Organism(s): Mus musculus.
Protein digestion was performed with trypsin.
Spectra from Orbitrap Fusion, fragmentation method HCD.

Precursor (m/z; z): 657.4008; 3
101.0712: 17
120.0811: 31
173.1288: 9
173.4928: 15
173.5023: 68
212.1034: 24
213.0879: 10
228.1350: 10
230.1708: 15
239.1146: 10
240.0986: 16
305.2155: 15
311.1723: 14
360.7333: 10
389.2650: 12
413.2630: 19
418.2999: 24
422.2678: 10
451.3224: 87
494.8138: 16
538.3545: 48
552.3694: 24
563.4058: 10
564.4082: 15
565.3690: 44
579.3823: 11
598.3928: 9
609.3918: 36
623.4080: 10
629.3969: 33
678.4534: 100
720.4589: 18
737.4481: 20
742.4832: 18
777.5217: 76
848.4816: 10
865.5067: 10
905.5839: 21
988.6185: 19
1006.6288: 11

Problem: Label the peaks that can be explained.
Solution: y1 451.3224, y2 538.3545, y3 609.3918, y4 737.4481, y5 865.5067, b1 418.2999, b2 565.3690, b3 678.4534, b4 777.5217, b5 905.5839, b6 1006.6288, y5-17 848.4816, b6-18 988.6185, int. VQ 228.1350, Imm-Q 101.0712, Imm-F 120.0811, cleaved tag 305.2155

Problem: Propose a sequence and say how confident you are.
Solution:
1. (+304.21)-LFLVQTVQQASK(+304.21) - firm, 99%

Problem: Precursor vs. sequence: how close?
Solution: With a calculated m/z of 657.4025, the error comes to -2.6 ppm.

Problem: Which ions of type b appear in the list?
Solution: b1, b2, b3, b4, b5 and b6.